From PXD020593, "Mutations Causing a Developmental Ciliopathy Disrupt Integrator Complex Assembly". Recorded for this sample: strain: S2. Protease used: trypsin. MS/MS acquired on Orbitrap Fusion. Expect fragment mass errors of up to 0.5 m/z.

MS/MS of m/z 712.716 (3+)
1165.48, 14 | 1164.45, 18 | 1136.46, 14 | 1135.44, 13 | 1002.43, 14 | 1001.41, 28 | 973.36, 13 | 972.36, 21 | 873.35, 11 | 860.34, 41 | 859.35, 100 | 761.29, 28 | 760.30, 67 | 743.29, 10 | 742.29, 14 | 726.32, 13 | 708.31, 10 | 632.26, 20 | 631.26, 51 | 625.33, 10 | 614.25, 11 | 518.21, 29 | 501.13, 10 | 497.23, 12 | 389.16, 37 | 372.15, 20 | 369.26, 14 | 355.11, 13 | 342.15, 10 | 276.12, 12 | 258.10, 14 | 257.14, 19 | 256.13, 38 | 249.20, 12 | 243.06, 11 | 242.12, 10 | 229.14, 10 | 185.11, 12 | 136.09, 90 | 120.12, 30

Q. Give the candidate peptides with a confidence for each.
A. AAILQQTFQYIVELENQK (99%)

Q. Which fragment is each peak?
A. y3 (389.16) | y4 (518.21) | y5 (631.26) | y6 (760.30) | y7 (859.35) | y8 (972.36) | y9 (1135.44) | b3 (256.13) | b4 (369.26) | b4++ (185.11) | b5 (497.23) | b5++ (249.20) | b6 (625.33) | b7 (726.32) | b8 (873.35) | b9 (1001.41) | b10 (1164.45) | y3-NH3 (372.15) | y5-NH3 (614.25) | y6-H2O (742.29) | b7-H2O (708.31) | y4-NH3 or b9++ (501.13) | F immonium (120.12) | Y immonium (136.09) | y6 isotope (761.29) | y7 isotope (860.34) | y8 isotope (973.36) | b9 isotope (1002.43) | b10 isotope (1165.48)